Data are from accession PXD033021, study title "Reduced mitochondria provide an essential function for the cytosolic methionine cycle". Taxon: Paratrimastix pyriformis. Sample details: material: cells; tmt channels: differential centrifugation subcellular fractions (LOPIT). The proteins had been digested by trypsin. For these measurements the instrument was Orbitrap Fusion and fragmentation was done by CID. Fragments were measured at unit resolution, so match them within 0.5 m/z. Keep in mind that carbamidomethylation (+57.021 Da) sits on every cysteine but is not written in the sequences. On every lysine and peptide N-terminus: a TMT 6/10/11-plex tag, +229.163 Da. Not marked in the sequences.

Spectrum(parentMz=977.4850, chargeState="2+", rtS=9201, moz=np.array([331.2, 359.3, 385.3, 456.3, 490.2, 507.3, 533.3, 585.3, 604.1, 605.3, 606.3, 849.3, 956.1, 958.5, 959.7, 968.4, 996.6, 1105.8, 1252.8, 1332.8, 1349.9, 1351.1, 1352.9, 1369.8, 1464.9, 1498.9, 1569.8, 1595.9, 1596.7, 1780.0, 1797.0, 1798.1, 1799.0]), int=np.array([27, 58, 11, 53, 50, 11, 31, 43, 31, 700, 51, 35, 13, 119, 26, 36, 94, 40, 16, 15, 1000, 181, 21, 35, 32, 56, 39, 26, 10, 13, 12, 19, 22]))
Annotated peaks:
ion	m/z
y3	385.3
y4	456.3
y5	585.3
y8	958.5
y9	1105.8
y11	1349.9
y12	1464.9
y13	1595.9
b1	359.3
b2	490.2
b3	605.3
b5	849.3
b6	996.6
b9	1369.8
b10	1498.9
b11	1569.8
b13	1780.0
y11-NH3	1332.8
a1	331.2
b3 M+1	606.3
y8 M+1	959.7
y11 M+1	1351.1
y13 M+1	1596.7
Call: EMDPFFPFEEAPLR (99%)
Modified residues: only the fixed ones
Chemical formula: C89[13C]4H133N18[15N]O25S
Calculated monoisotopic mass: 1952.9545 Da
Intensity explained: 93%
Cleavages seen: 9 of 13
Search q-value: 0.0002
Protein match: Oligoendopeptidase f (PAPYR_5209, A0ABQ8UMJ6)
Taxon: Paratrimastix pyriformis
Residues whose order the peaks leave open: P4-F5, P7-E9, P12-L13